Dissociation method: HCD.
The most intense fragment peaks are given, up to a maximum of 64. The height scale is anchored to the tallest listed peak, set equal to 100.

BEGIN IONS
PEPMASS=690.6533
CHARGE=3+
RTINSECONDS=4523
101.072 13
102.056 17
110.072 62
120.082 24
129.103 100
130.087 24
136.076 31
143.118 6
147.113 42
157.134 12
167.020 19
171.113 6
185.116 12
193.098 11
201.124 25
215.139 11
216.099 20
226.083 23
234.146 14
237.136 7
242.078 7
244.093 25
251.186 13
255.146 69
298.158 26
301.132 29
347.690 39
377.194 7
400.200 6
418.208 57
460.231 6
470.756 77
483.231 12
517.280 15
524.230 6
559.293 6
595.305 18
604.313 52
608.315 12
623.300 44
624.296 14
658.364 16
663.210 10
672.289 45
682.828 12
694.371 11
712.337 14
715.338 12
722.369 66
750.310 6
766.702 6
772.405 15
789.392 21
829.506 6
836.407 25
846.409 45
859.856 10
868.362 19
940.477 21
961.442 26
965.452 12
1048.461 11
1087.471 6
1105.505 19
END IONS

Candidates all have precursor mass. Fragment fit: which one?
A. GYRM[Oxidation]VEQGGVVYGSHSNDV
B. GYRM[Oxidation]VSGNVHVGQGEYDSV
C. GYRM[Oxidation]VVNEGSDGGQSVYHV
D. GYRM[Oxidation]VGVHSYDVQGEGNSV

(C)

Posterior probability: 0.99
What each peak is:
mz,ion
255.146,y2
418.208,y3
517.280,y4
604.313,y5
789.392,y7
846.409,y8
961.442,y9
1048.461,y10
1105.505,y11
377.194,b3
524.230,b4
623.300,b5
722.369,b6
836.407,b7
965.452,b8
483.231,b8²⁺
237.136,y2-H2O
400.200,y3-H2O
715.338,y6-NH3
1087.471,y11-H2O
460.231,b4-CH4SO
193.098,a2
595.305,a5
694.371,a6
216.099,QS internal
226.083,NE-H2O internal
244.093,NE internal
301.132,YH internal
101.072,immonium Q
102.056,immonium E
110.072,immonium H
136.076,immonium Y